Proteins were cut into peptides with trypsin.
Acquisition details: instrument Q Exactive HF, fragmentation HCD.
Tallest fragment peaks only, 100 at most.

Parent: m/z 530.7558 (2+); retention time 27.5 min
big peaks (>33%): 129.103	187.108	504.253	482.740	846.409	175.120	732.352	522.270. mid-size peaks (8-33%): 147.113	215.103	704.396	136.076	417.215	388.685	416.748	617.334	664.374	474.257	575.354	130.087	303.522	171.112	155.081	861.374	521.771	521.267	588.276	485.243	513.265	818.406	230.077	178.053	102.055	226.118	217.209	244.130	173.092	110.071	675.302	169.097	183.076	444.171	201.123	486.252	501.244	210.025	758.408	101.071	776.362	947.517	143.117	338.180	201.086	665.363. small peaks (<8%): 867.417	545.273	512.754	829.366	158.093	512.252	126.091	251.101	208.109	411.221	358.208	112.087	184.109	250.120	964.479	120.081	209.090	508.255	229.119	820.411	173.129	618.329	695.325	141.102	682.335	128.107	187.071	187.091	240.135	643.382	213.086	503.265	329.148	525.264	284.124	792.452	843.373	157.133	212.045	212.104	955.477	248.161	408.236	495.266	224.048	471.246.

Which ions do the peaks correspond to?
* 175.120 = y1 +R
* 417.215 = y4 +GGQ
* 504.253 = y5 +S
* 617.334 = y6 +L
* 732.352 = y7 +D
* 846.409 = y8 +N
* 215.103 = b2 +DV
* 329.148 = b3 +N
* 444.171 = b4 +D
* 158.093 = y1-NH3
* 829.366 = y8-NH3
* 187.108 = a2
* 101.071 = imm. Q
* 112.087 = imm. R-NH3

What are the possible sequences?
DVNDLSGGQR
Estimated confidence: 0.99
Other possibilities: none close

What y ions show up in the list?
y1, y4, y5, y6, y7 and y8.

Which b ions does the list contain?
b2, b3 and b4.

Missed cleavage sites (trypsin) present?
None present.

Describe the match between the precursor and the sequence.
Compared with the calculated m/z (530.7545), the error amounts to +2.4 ppm.